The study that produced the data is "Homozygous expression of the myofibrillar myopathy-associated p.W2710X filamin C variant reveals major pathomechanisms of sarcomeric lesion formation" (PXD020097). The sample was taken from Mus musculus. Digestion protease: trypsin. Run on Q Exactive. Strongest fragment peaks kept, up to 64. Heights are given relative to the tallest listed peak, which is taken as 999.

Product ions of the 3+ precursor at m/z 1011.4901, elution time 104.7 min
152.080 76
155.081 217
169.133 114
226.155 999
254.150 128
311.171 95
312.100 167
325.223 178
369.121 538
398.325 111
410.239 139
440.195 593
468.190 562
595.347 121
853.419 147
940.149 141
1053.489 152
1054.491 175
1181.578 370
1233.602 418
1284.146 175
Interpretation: C(+39.99)APGVVGPVEADIDFDIIKNDNDTFTVK (0.35); none of these (0.65)
Neutral mass: 3031.448 Da
Peak assignments: 155.081 (PG internal) | 254.150 (PGV internal) | 312.100 (b3) | 369.121 (b4) | 410.239 (PGVVG internal) | 440.195 (a5) | 468.190 (b5) | 595.347 (y5) | 1053.489 (y9) | 1054.491 (y9 isotope) | 1181.578 (y10) | 1233.602 (y22 2+)